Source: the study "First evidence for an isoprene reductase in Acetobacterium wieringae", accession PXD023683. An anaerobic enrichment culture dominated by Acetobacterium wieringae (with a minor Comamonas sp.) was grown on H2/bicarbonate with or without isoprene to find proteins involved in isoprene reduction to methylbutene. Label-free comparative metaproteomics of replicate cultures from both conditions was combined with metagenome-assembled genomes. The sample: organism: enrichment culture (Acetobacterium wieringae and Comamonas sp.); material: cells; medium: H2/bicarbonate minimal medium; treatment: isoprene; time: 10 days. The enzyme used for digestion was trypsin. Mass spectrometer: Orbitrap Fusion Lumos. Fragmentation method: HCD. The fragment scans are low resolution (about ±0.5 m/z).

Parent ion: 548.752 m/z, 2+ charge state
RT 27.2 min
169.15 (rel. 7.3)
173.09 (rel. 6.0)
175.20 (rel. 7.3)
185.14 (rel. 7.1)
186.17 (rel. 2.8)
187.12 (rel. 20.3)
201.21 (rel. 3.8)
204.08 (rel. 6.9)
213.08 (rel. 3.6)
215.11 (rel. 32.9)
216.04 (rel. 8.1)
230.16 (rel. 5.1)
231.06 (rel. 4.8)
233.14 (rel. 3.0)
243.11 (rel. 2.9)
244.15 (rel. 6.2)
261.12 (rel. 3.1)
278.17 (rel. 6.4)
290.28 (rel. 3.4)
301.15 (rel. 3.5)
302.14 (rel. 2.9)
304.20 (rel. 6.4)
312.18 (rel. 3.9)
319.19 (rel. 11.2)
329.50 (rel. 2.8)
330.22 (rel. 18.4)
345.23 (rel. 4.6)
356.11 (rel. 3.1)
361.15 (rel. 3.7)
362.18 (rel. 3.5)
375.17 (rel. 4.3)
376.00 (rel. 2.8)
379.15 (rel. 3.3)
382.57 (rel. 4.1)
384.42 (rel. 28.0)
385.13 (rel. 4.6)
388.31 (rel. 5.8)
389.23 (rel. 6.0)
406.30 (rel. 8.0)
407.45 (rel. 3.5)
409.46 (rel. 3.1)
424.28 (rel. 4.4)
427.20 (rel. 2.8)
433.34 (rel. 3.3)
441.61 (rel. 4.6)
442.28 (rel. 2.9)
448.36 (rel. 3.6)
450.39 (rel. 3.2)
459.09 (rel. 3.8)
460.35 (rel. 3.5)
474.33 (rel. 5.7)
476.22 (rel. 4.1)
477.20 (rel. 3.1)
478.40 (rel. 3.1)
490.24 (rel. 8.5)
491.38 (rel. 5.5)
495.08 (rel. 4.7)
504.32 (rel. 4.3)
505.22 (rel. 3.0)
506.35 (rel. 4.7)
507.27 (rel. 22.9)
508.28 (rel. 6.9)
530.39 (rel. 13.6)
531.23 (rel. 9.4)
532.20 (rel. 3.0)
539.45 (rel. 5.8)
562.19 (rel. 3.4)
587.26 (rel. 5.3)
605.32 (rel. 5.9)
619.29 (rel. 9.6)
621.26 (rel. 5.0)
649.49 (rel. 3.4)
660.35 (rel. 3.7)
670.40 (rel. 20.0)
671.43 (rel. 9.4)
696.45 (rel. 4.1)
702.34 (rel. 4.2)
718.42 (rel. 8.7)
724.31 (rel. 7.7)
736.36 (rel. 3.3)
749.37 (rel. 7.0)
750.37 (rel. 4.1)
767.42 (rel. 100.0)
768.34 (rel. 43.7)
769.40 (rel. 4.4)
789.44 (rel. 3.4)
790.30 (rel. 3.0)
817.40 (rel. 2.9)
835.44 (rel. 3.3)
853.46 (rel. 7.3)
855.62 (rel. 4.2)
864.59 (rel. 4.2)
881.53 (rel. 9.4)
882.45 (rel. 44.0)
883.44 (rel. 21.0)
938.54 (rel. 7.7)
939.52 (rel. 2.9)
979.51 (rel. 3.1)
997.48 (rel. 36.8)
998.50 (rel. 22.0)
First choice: VDDPYTQMK (prob. 0.99)
Modified residues: none | Molecular formula: C47H73N11O17S | Calculated mass: 1095.4907 Da | Matched intensity: 56% | Bond coverage: 7 of 8 | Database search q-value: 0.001 | Precursor neutral mass: 1095.489 Da | Order taken from the database: M8-K9
Matched peaks: y2 = 278.17, y3 = 406.30, y4 = 507.27, y5 = 670.40, y6 = 767.42, y6 2+ = 384.42, y7 = 882.45, y8 = 997.48, b2 = 215.11, b3 = 330.22, b4 = 427.20, y3-NH3 = 389.23, y6-H2O = 749.37, y8-H2O = 979.51, b3-H2O = 312.18, a2 = 187.12, y4-NH3 or y8-H2O 2+ = 490.24, y4 iso1 = 508.28, y5 iso1 = 671.43, y6 iso1 = 768.34, y7 iso1 = 883.44, y8 iso1 = 998.50